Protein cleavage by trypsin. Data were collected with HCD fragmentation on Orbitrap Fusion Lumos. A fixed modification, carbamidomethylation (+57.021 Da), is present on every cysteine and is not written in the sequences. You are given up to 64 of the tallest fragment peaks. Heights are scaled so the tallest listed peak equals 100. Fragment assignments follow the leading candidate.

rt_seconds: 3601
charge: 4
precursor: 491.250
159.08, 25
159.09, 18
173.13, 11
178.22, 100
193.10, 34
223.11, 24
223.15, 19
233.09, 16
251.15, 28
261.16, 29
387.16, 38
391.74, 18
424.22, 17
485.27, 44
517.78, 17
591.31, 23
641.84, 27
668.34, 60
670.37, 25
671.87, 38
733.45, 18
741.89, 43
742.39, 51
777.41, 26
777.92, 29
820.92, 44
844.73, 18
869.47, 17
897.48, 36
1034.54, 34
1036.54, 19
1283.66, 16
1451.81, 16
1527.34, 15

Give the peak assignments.
159.08: b2
261.16: y3
424.22: y4
517.78: y9^2+
591.31: y10^2+
641.84: y11^2+
668.34: y6
741.89: y13^2+
742.39: y13^2+ isotope
777.41: y14^2+
777.92: y14^2+ isotope
897.48: y8
1034.54: y9

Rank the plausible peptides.
TGYSASITFHTKPFYGGK
Match probability: 99%

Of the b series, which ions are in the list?
b2.

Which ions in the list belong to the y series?
y3, y4, y6, y8, y9, y10, y11, y13 and y14.